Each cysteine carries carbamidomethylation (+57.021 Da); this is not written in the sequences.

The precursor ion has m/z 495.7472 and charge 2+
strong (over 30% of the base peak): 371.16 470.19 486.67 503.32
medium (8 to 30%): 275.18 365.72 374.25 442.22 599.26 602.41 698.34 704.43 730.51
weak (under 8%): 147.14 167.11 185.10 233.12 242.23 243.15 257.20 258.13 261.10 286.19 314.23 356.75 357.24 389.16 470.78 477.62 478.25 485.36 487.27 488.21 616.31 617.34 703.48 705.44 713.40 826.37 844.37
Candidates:
- EMQVEVQK	99%
Molecular formula: C41H71N11O15S
Monoisotopic mass: 989.4852 Da
Precursor mass error: -5.4 ppm
Matched intensity: 86%
Cleavages seen: 6 of 7
Protein match: V-type proton ATPase subunit E (AB1Y20_000141, A0AB34K799)
Species: Prymnesium parvum
Observed mass: 989.480 Da
Residues the ladder does not order: E1-M2
What each peak is:
m/z 147.14: y1+
m/z 275.18: y2+
m/z 374.25: y3+
m/z 503.32: y4+
m/z 602.41: y5+
m/z 730.51: y6+
m/z 365.72: y6++
m/z 261.10: b2+
m/z 389.16: b3+
m/z 488.21: b4+
m/z 617.34: b5+
m/z 844.37: b7+
m/z 257.20: y2-H2O+
m/z 258.13: y2-NH3+
m/z 357.24: y3-NH3+
m/z 485.36: y4-H2O+
m/z 713.40: y6-NH3+
m/z 356.75: y6-H2O++
m/z 243.15: b2-H2O+
m/z 371.16: b3-H2O+
m/z 470.19: b4-H2O+
m/z 599.26: b5-H2O+
m/z 698.34: b6-H2O+
m/z 826.37: b7-H2O+
m/z 233.12: a2+
m/z 486.67: p-H2O++

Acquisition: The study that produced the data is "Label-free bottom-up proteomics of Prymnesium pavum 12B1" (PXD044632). Taxon: Prymnesium parvum. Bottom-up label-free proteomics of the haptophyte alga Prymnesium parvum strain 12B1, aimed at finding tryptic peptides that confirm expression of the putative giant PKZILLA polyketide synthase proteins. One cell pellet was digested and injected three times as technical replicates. Sample details: strain: 12B1; material: lyophilized cell pellet; extract: tryptic peptides (urea/SDS lysate). Protease for the digest: trypsin. Peptides were fragmented with CID and the spectra were recorded on Orbitrap Fusion. The fragment scans are low resolution (about ±0.5 m/z).